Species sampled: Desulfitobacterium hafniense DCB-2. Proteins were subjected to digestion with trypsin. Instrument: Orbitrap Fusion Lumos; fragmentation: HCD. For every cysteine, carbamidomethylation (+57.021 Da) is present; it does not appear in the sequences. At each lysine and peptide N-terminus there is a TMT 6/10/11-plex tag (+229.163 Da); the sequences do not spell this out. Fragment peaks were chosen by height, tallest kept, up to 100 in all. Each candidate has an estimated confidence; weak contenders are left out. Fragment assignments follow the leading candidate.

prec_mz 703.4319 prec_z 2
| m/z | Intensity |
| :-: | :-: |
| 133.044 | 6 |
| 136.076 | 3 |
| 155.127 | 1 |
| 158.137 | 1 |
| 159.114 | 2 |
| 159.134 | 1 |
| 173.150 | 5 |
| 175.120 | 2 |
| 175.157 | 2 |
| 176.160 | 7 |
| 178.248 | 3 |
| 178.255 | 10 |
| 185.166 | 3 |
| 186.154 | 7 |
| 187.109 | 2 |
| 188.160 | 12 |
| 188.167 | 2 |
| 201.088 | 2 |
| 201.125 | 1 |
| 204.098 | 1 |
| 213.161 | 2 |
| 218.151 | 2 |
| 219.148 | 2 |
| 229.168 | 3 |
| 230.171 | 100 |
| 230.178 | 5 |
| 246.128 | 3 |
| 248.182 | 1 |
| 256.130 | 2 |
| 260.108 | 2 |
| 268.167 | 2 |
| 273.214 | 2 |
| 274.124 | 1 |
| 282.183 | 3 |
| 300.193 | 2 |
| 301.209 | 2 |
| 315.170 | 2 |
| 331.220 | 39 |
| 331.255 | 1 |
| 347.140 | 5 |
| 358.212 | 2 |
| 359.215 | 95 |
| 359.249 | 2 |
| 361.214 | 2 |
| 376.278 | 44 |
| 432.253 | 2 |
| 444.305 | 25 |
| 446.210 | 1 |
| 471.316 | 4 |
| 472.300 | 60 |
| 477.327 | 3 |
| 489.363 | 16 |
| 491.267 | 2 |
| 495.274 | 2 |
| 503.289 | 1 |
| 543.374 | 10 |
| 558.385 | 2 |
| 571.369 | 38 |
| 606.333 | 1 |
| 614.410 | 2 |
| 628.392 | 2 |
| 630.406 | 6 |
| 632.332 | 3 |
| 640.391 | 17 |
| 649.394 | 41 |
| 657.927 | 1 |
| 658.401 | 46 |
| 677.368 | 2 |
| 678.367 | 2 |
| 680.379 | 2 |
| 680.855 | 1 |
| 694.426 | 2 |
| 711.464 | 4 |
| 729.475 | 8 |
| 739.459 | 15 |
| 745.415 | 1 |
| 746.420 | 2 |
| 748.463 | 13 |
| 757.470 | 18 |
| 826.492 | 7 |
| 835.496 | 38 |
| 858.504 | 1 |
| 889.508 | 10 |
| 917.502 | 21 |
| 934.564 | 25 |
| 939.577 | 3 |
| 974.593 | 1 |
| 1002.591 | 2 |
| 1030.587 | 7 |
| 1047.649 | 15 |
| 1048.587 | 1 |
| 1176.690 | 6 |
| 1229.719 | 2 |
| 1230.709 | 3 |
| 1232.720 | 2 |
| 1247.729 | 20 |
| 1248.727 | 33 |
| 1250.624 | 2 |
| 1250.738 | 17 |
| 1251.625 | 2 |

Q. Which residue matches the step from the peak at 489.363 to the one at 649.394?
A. A gap of 160.031 fits cysteine (C) with carbamidomethylation, residue mass 160.031.

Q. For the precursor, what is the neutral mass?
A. Neutral mass = 2 × (m/z − 1.00728) = 1404.849 Da.

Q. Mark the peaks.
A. y1 (376.278); y2 (489.363); y3 (649.394); y4 (748.463); y5 (835.496); y6 (934.564); y7 (1047.649); b1 (359.215); b2 (472.300); b3 (571.369); b4 (658.401); b5 (757.470); b6 (917.502); b7 (1030.587); y1-NH3 (359.249); b4-H2O (640.391); b5-H2O (739.459); a1 (331.220); a2 (444.305); a3 (543.374); a4 (630.406); a5 (729.475); a6 (889.508); a7 (1002.591); precursor-H2O²⁺ (694.426); int(VS-CO) (159.114); int(IV-CO) (185.166); int(VS) (187.109); int(IV) (213.161); int(CI-CO) (246.128); int(VC) (260.108); int(CI) (274.124); int(IVS-H2O) (282.183); int(IVS) (300.193); int(SVC) (347.140); int(VSVC) (446.210); immonium C(cam) (133.044); tag ion (230.171)

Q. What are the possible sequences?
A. EIVSVCIK [99%]

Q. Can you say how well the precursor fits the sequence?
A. Theoretical m/z 703.4281; mass error +5.4 ppm.

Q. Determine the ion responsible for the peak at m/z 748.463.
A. mz=748.463; ion=y4; description=the last 4 residues (VCIK), charge 1+

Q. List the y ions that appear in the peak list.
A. y1, y2, y3, y4, y5, y6 and y7.